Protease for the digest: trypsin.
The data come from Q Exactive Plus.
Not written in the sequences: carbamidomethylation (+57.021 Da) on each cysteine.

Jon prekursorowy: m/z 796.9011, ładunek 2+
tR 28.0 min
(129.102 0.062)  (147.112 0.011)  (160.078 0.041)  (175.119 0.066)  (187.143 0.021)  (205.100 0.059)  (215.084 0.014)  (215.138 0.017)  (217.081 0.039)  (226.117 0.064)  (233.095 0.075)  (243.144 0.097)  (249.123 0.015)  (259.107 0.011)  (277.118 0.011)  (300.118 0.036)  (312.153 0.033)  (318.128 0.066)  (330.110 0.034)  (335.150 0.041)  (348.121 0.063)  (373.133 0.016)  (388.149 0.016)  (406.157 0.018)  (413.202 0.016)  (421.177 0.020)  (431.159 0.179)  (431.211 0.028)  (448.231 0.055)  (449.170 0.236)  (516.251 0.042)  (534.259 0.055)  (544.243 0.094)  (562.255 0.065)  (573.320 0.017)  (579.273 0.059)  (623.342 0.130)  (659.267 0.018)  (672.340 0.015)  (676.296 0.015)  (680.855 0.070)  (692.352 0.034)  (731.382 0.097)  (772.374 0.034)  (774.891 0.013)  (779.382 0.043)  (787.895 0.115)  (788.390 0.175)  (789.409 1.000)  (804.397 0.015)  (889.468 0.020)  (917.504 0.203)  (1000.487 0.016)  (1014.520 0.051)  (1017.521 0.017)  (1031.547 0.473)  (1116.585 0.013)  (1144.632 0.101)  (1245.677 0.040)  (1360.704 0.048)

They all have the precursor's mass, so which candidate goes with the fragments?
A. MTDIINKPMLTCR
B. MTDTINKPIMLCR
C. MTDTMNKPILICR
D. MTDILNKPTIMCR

Answer: B
Matched fragment ions of the b and y series: 9 for A, 21 for B, 12 for C and 11 for D.

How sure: 0.99
Matched peaks: y6 789.41, y8 1031.55, b4 449.17, y7 917.50, b4-H2O 431.16, p-NH3 2+ 788.39, y10 2+ 623.34, p-H2O 2+ 787.90, y9 1144.63, int(NK) 243.14, y12 2+ 731.38, b5-H2O 544.24, b2 233.10, y11 2+ 680.86, y1 175.12, int(TDT) 318.13, b5 562.26, b3 348.12, a2 205.10, y4 579.27, a5 534.26, y3 448.23, b9 1014.52, y11 1360.70, y2 335.15, y10 1245.68, int(TD) 217.08, int(TDT-H2O) 300.12, y5 692.35, b3-H2O 330.11, y3-NH3 431.21, int(TI-CO) 187.14, a4 421.18, b6-NH3 659.27, int(TI) 215.14, b7 804.40, y11-NH3 2+ 672.34, b6 676.30, b2-H2O 215.08